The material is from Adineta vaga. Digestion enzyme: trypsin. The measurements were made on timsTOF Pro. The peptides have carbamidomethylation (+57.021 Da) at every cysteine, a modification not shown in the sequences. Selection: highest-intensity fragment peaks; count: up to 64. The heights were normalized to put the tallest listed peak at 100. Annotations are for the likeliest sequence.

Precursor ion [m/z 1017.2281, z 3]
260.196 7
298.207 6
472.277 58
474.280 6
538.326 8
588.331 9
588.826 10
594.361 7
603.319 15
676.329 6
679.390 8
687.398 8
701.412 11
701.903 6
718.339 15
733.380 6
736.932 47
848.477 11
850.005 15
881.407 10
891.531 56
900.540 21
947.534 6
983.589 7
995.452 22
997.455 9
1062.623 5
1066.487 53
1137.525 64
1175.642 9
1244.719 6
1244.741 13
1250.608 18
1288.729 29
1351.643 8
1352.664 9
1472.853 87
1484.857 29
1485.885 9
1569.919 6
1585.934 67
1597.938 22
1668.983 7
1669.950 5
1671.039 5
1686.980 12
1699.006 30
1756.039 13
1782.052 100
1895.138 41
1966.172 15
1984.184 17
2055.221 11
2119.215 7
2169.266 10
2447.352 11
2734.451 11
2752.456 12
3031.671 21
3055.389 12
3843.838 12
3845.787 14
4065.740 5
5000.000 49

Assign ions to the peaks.
260.196 y2, 472.277 y4, 603.319 y5, 718.339 y6, 881.407 y7, 995.452 y8, 1066.487 y9, 1137.525 y10, 1250.608 y11, 1351.643 y12, 676.329 y12++, 2752.456 y26, 594.361 b7, 1244.741 b13, 1472.853 b15, 736.932 b15++, 1585.934 b16, 1699.006 b17, 850.005 b17++, 900.540 b18++, 1984.184 b20, 2055.221 b21, 2169.266 b22, 2447.352 b24, 2734.451 y26-H2O, 1782.052 b18-H2O, 891.531 b18-H2O++, 1895.138 b19-H2O, 1966.172 b20-H2O, 983.589 b20-H2O++

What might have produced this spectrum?
LALPGAAISHTLVIDLLTIAANYDMPDLK (prob. 0.99)

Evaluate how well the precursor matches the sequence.
From the calculated m/z, 1017.2263, an error of +1.8 ppm follows.

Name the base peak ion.
Ion b18-H2O is the peak at m/z 1782.052: the first 18 residues (LALPGAAISHTLVIDLLT), charge 1+ after loss of water.